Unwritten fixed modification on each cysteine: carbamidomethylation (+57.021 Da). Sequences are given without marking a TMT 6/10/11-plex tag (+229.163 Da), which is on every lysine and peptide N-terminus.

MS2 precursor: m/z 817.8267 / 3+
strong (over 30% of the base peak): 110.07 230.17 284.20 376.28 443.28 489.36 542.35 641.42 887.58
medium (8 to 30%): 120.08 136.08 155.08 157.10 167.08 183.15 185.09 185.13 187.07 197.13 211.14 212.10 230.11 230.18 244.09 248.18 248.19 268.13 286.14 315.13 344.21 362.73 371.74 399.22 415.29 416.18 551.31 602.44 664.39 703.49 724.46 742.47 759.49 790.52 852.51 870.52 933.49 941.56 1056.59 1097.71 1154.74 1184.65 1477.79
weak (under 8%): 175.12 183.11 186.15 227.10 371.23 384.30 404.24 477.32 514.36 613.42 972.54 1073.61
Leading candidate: NVVVTQADQIGPLPSTLIK (high, 99%)
Mods: only the fixed ones
Formula: C105[13C]8H193N25[15N]2O32
Explained intensity: 75%
Bonds covered: 17 of 18
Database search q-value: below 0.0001
From protein: Thioredoxin domain-containing protein 15 (TXNDC15, Q96J42)
Protein positions: 302-320
Protein's organism: Homo sapiens
Neutral mass: 2450.458 Da
Order taken from the database: P12-L13
Fragment assignments: 155.08: internal GP, 157.10: internal PS-CO, 167.08: internal PS-H2O, 183.15: internal PL-CO, 185.09: internal PS, 187.07: internal AD, 211.14: internal PL, 212.10: internal TQ-H2O, 230.11: internal TQ, 230.17: tag ion, 244.09: internal DQ, 268.13: internal PST-H2O, 286.14: internal PST, 315.13: internal QAD, 344.21: b1+, 376.28: y1+, 399.22: internal LPST, 415.29: a2+, 416.18: internal TQAD, 443.28: b2+, 489.36: y2+, 514.36: a3+, 542.35: b3+, 602.44: y3+, 613.42: a4+, 641.42: b4+, 703.49: y4+, 724.46: b5-H2O+, 742.47: b5+, 790.52: y5+, 852.51: b6-H2O+, 870.52: b6+, 887.58: y6+, 941.56: b7+, 1056.59: b8+, 1097.71: y8+, 1154.74: y9+, 1184.65: b9+

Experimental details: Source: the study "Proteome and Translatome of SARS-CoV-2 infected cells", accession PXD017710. The material is from Homo sapiens. Conditions of this sample: run type: fraction series; material: cells; fraction: 6. enzyme=trypsin. Mass spectrometer: Q Exactive HF. Fragmentation method: HCD.